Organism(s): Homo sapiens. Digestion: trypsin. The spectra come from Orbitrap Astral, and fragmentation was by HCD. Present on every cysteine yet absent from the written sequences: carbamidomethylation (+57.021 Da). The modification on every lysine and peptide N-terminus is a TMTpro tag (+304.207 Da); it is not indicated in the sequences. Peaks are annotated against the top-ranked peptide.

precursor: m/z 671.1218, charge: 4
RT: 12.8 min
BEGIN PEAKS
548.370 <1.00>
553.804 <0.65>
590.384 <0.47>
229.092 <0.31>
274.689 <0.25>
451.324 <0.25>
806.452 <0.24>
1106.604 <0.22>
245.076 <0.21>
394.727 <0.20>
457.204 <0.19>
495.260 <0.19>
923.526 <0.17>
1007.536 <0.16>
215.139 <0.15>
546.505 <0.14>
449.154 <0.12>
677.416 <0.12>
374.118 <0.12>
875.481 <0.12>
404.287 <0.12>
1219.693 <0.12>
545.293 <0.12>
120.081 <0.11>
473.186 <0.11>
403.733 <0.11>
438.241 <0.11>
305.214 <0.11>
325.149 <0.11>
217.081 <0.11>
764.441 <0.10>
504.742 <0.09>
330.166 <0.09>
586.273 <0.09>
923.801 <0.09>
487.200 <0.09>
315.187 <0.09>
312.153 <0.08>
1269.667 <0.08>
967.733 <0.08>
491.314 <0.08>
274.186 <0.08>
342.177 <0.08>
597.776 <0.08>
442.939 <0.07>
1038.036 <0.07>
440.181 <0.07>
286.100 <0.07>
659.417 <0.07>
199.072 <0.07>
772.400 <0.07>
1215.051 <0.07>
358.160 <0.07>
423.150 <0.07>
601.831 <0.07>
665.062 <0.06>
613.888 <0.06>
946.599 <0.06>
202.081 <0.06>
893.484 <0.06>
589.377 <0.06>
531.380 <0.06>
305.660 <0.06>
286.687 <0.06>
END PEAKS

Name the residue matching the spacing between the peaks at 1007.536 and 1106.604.
The difference is 99.068, which corresponds to valine (V), residue mass 99.068.

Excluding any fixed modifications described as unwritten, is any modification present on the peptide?
No reportable modification.

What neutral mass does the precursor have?
Result 2680.458 Da; calc: (m/z − 1.00728) × 4.

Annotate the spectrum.
274.689 = y2^2+; 305.214 = cleaved tag; 312.153 = int. LTD-H2O; 330.166 = int. LTD; 358.160 = int. LDE; 374.118 = int. DEE; 404.287 = b1; 451.324 = y1; 473.186 = int. DEEV; 487.200 = int. LDEE; 491.314 = b2; 548.370 = y2; 590.384 = b3; 659.417 = b4-H2O; 677.416 = b4; 764.441 = y4; 806.452 = b5; 875.481 = b6-H2O; 893.484 = b6; 1007.536 = b7; 1038.036 = y16-NH3^2+; 1106.604 = b8; 1219.693 = b9

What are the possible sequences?
* VSVSESNVLLDEEVLTDPK	almost certain

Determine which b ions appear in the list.
b1, b2, b3, b4, b5, b6, b7, b8 and b9.

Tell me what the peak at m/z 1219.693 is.
Assignment for m/z 1219.693: b9, i.e. the first 9 residues (VSVSESNVL), charge 1+.

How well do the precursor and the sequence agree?
The mass error is -3.2 ppm, as the calculated m/z is 671.1240.